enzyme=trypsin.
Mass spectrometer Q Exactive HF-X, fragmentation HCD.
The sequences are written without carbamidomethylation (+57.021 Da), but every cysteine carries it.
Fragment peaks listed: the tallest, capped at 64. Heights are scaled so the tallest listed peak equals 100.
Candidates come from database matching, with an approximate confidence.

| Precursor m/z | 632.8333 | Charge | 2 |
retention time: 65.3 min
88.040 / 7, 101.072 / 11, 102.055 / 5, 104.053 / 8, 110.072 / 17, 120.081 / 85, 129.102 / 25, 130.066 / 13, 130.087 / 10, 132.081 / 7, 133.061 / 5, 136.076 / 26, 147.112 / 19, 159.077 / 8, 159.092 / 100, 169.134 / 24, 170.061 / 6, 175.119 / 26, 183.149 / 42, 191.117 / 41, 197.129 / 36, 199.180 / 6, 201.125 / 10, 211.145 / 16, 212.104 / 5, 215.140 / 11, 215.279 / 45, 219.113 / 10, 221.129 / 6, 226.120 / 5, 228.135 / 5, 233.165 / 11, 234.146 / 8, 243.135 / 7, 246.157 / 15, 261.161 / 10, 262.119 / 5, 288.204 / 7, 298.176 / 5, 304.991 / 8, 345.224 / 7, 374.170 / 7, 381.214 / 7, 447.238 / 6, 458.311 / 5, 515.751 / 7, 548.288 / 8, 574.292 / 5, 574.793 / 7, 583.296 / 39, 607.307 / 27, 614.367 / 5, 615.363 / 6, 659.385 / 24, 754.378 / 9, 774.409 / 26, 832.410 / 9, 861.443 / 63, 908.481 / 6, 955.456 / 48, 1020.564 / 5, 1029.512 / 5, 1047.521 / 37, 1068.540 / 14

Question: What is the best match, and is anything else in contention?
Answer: VPLSNFPEFSK
Estimated confidence: 99%

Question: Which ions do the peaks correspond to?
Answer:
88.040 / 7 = ?, 101.072 / 11 = ?, 102.055 / 5 = imm E, 104.053 / 8 = ?, 110.072 / 17 = ?, 120.081 / 85 = imm F, 129.102 / 25 = y1-H2O, 130.066 / 13 = ?, 130.087 / 10 = y1-NH3, 132.081 / 7 = ?, 133.061 / 5 = ?, 136.076 / 26 = ?, 147.112 / 19 = y1, 159.077 / 8 = ?, 159.092 / 100 = ?, 169.134 / 24 = a2, 170.061 / 6 = ?, 175.119 / 26 = ?, 183.149 / 42 = ?, 191.117 / 41 = ?, 197.129 / 36 = b2, 199.180 / 6 = ?, 201.125 / 10 = ?, 211.145 / 16 = ?, 212.104 / 5 = ?, 215.140 / 11 = ?, 215.279 / 45 = ?, 219.113 / 10 = ?, 221.129 / 6 = ?, 226.120 / 5 = ?, 228.135 / 5 = ?, 233.165 / 11 = ?, 234.146 / 8 = y2, 243.135 / 7 = ?, 246.157 / 15 = ?, 261.161 / 10 = ?, 262.119 / 5 = ?, 288.204 / 7 = ?, 298.176 / 5 = int PLS, 304.991 / 8 = ?, 345.224 / 7 = ?, 374.170 / 7 = int FPE, 381.214 / 7 = y3, 447.238 / 6 = ?, 458.311 / 5 = ?, 515.751 / 7 = ?, 548.288 / 8 = ?, 574.292 / 5 = y10-H2O(2+), 574.793 / 7 = y10-NH3(2+), 583.296 / 39 = y10(2+), 607.307 / 27 = y5, 614.367 / 5 = ?, 615.363 / 6 = ?, 659.385 / 24 = ?, 754.378 / 9 = y6, 774.409 / 26 = ?, 832.410 / 9 = ?, 861.443 / 63 = ?, 908.481 / 6 = ?, 955.456 / 48 = y8, 1020.564 / 5 = ?, 1029.512 / 5 = ?, 1047.521 / 37 = ?, 1068.540 / 14 = y9

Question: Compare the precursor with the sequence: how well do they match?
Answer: m/z calculated: 632.8322. Resulting error: +1.7 ppm.